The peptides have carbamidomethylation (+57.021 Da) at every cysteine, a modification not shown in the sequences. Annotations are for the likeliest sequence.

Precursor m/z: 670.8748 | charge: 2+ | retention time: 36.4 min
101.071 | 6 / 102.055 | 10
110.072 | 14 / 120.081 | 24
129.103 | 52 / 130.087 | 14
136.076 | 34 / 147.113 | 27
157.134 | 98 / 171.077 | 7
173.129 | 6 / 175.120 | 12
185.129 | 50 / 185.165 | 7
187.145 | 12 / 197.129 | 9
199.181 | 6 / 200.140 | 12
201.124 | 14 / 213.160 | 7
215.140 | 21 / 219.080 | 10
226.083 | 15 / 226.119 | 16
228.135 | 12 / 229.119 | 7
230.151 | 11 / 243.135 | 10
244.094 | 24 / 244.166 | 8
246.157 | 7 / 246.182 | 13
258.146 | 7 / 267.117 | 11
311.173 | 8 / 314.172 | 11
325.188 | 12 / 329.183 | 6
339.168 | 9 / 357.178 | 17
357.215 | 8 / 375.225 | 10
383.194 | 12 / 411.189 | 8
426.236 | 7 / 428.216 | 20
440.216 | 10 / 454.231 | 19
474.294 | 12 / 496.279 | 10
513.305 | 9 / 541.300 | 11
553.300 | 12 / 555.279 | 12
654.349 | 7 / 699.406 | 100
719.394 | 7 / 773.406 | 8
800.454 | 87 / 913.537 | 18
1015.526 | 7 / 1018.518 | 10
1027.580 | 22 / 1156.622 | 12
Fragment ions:
- 147.11: y1
- 246.18: y2
- 375.23: y3
- 474.29: y4
- 699.41: y6
- 800.45: y7
- 913.54: y8
- 1027.58: y9
- 1156.62: y10
- 185.13: b2
- 314.17: b3
- 428.22: b4
- 541.30: b5
- 129.10: y1-18
- 130.09: y1-17
- 357.22: y3-18
- 411.19: b4-17
- 157.13: a2
- 513.31: a5
- 187.15: internal-IT-28
- 197.13: internal-IT-18
- 200.14: internal-NI-28
- 201.12: internal-VE-28
- 215.14: internal-IT
- 226.08: internal-EN-18
- 226.12: internal-PQ
- 228.14: internal-NI
- 229.12: internal-VE
- 243.14: internal-LE
- 244.09: internal-EN
- 311.17: internal-NIT-18
- 325.19: internal-PQV
- 329.18: internal-NIT
- 339.17: internal-LEN-18
- 357.18: internal-LEN
- 426.24: internal-NITP
- 454.23: internal-PQVE
- 553.30: internal-PQVEV
- 101.07: imm Q
- 102.06: imm E
Proposed sequence: ALENITPQVEVK [confident]
Mods: none
Theoretical neutral mass: 1339.7347 Da
Precursor mass error: +0.2 ppm
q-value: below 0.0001
Precursor neutral mass: 1339.735 Da
Order taken from the database: A1-L2, P7-Q8

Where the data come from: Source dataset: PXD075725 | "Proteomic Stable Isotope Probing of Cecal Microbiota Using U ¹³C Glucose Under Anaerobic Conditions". Recorded for this sample: organism: mouse cecal microbiota; treatment: 100% U-13C glucose labelling; medium: deoxygenated M9 medium with 0.3 g/L sodium thioglycolate; setting: anaerobic incubation. Protease used: trypsin. The measurements used Orbitrap Fusion Lumos as the mass spectrometer and HCD for fragmentation.